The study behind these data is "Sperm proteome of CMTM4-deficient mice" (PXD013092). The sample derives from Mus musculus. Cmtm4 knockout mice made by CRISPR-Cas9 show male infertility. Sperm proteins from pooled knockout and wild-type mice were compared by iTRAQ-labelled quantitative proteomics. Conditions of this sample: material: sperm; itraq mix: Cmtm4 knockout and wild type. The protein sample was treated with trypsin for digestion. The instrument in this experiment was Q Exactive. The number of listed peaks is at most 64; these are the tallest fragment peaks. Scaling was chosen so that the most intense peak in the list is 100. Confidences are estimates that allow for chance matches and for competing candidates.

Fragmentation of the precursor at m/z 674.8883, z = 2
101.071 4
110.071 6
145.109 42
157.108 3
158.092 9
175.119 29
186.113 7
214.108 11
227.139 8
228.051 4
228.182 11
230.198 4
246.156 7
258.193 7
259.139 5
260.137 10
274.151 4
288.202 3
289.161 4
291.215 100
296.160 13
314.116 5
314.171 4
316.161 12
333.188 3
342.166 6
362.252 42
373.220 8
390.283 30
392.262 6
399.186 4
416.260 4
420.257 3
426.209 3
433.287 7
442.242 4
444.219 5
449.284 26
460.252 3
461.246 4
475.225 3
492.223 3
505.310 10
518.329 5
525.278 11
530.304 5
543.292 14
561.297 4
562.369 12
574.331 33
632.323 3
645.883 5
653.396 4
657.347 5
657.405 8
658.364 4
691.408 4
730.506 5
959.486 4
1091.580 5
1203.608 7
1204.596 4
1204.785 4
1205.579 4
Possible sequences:
1. [iTRAQ4plex]-IASNQSVDVK[iTRAQ4plex] (99%)
Chemical formula: C52[13C]6H101N15[15N]2O19
Calculated monoisotopic mass: 1347.7602 Da
Precursor mass error: +1.4 ppm
Bonds covered: 7 of 9
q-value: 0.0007
Neutral mass: 1347.762 Da
Peak identities: {"immonium Q": 101.071, "intact tag": 145.109, "a1": 230.198, "b1": 258.193, "y1": 291.215, "internal VDV": 314.171, "y2": 390.283, "b3": 416.260, "y3": 505.310, "b4": 530.304, "b5": 658.364, "y5": 691.408, "b8": 959.486, "y9": 1091.580}